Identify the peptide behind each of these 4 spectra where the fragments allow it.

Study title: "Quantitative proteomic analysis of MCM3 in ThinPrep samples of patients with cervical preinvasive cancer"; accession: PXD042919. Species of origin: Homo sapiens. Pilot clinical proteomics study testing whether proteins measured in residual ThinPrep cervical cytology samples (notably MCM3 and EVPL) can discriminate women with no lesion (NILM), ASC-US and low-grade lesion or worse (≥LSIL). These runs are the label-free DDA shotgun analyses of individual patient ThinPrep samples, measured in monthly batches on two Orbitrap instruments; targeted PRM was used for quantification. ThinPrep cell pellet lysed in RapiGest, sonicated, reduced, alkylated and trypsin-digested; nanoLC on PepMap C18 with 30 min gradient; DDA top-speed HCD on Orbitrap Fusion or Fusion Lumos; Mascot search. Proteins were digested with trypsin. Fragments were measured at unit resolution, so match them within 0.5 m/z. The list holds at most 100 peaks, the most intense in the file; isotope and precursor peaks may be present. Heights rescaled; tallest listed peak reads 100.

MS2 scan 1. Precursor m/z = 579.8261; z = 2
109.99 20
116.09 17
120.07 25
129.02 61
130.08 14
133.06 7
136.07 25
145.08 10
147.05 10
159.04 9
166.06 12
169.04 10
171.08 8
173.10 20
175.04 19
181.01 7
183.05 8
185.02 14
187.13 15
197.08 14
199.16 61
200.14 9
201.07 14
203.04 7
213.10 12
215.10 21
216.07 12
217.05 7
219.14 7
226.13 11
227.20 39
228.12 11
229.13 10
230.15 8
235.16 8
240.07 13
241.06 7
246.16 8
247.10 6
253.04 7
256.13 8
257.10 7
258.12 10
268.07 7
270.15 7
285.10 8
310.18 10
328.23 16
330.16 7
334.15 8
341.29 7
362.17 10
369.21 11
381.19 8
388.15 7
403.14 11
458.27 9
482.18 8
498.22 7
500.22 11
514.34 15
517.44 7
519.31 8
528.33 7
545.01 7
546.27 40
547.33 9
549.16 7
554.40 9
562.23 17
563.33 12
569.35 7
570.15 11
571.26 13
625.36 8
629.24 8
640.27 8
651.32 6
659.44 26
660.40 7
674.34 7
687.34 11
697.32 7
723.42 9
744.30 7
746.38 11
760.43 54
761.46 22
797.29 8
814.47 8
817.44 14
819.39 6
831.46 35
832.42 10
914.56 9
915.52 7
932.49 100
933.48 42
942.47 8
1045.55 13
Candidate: ILTATIE[Methyl]NNR
Assignment confidence: 0.90
Could also be: nothing close
Mods: methylation on E7
Calculated mass: 1157.6404 Da
Mass error: -2.4 ppm
Explained intensity: 38%
Source protein: Keratin, type I cytoskeletal 13 (KRT13, P13646)
Fragment matches: 175.04 y1; 199.16 a2; 227.20 b2; 310.18 b3-H2O; 328.23 b3; 330.16 y5^2+; 403.14 y3; 528.33 y4-H2O; 546.27 y4; 547.33 y4 iso1; 659.44 y5; 660.40 y5 iso1; 760.43 y6; 761.46 y6 iso1; 814.47 y7-NH3; 831.46 y7; 832.42 y7 iso1; 932.49 y8; 933.48 y8 iso1; 1045.55 y9

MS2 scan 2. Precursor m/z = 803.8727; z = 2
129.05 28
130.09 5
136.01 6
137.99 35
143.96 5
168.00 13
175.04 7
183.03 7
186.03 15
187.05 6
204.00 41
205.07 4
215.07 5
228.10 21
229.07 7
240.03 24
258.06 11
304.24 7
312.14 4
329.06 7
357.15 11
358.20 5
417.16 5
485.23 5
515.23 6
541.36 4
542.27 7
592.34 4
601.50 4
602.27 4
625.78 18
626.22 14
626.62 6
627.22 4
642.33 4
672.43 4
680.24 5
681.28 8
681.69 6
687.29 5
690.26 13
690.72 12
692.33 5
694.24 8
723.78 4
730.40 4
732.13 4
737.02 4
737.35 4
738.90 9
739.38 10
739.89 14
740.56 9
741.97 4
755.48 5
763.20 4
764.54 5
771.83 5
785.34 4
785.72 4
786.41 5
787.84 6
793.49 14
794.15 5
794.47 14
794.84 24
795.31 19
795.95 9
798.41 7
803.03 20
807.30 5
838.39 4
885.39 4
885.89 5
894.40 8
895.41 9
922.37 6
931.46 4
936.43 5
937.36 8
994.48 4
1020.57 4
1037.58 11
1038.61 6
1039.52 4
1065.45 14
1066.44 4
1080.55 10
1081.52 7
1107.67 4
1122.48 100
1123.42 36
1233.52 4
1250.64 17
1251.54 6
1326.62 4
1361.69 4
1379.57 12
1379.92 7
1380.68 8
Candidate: GAVEKGEE[Methyl]LSC[Carbamidomethyl]EER
Assignment confidence: 0.30
Could also be: GAVEKGE[Methyl]ELSC[Carbamidomethyl]EER (confidence 0.30); GAVEKGEELSC[Carbamidomethyl]E[Methyl]ER (confidence 0.25)
Same sequence; the site is what is uncertain.
Source protein: 14-3-3 protein sigma (SFN, P31947)
Fragment matches under the best match: 129.05 b2; 175.04 y1; 228.10 b3; 304.24 y2; 357.15 b4; 485.23 b5; 542.27 b6; 625.78 y10^2+; 680.24 y5; 690.26 y11^2+; 739.89 y12^2+; 786.41 a8; 793.49 y6; 794.84 parent-H2O^2+; 936.43 y7; 1065.45 y8; 1066.44 y8 iso1; 1122.48 y9; 1123.42 y9 iso1; 1233.52 y10-NH3; 1250.64 y10; 1251.54 y10 iso1; 1379.57 y11

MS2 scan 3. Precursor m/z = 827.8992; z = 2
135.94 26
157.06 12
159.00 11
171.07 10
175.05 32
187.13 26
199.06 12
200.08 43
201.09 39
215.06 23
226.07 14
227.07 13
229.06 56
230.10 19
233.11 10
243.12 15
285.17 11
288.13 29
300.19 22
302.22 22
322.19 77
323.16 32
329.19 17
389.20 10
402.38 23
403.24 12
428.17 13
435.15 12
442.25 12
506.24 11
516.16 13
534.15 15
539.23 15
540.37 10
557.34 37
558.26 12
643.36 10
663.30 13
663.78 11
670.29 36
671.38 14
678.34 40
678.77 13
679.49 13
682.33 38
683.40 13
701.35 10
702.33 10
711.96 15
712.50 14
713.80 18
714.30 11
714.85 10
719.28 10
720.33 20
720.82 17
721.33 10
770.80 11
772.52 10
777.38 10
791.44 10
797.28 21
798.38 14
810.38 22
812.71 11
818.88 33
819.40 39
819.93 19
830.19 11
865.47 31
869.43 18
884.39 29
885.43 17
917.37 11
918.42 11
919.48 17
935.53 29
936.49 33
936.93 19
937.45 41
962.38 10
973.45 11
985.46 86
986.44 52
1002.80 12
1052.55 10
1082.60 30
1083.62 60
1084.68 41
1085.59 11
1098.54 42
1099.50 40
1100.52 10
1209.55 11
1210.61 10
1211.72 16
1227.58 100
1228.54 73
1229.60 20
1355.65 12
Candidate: unknown

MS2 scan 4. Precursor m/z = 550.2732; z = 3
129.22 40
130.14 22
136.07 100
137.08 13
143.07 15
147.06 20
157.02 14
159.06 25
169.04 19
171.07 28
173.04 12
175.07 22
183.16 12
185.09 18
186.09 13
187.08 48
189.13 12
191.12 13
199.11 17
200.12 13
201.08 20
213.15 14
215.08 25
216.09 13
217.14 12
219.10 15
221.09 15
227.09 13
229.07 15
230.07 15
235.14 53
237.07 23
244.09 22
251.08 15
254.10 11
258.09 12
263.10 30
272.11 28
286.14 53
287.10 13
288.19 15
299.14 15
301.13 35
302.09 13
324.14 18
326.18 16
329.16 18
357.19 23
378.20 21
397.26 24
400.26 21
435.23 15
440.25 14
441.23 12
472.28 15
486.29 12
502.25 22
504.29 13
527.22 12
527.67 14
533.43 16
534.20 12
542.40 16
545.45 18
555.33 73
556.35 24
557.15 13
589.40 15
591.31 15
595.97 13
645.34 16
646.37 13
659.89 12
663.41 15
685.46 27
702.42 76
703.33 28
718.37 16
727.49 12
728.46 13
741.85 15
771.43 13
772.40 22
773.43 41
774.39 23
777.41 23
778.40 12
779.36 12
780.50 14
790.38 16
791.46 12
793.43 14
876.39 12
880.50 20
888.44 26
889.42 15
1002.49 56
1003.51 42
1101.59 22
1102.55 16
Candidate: LGDVYVNDAFGTAHR[Methyl]
Assignment confidence: 0.90
Could also be: nothing close
Mods: methylation on R15
Calculated mass: 1647.8005 Da
Mass error: -1.7 ppm
Explained intensity: 33%
Fragment matches: 136.07 immonium Y; 171.07 b2 or y1-H2O; 189.13 y1; 286.14 b3; 326.18 y2; 397.26 y3; 555.33 y5; 556.35 y5 iso1; 702.42 y6; 703.33 y6 iso1; 773.43 y7; 774.39 y7 iso1; 876.39 b8; 888.44 y8; 889.42 y8 iso1; 1002.49 y9; 1003.51 y9 iso1; 1101.59 y10; 1102.55 y10 iso1